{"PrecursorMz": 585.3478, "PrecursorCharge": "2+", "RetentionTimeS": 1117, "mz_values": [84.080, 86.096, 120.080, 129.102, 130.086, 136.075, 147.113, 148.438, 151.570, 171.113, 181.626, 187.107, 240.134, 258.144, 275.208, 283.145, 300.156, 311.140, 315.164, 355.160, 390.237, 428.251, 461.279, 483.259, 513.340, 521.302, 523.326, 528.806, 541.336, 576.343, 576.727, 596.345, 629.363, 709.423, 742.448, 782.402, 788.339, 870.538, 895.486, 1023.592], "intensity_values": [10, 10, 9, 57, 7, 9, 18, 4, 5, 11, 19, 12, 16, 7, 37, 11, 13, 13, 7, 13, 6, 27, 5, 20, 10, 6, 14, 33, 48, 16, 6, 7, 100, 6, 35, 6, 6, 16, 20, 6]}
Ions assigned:
147.11 → y1
275.21 → y2
390.24 → y3
629.36 → y6
742.45 → y7
870.54 → y8
528.81 → y10^2+
171.11 → b2
300.16 → b3
428.25 → b4
541.34 → b5
709.42 → b7
895.49 → b9
1023.59 → b10
129.10 → y1-18
130.09 → y1-17
258.14 → y5-17^2+
523.33 → b5-18
513.34 → a5
576.34 → p-18^2+
240.13 → internal PAA
315.16 → internal GEK
355.16 → internal PAAD
483.26 → internal PAADK
84.08 → imm K-17
86.10 → imm L/I
Best hit: IGEKLPAADKK (confidence 99%)
Modifications: none; Monoisotopic mass: 1168.6816 Da; Precursor mass error: -0.4 ppm; Matched intensity: 83%; Cleavages seen: 9 of 10; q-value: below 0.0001; Measured neutral mass: 1168.681 Da

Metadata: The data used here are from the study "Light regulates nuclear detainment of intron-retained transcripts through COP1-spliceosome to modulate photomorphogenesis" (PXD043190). The material is from Arabidopsis thaliana. Sample conditions: genotype: DCS1 overexpression (YFP tag); treatment: immunoprecipitation bait DCS1 (YFP tag). Proteins were digested with trypsin. Spectra were recorded on Orbitrap Fusion using HCD fragmentation.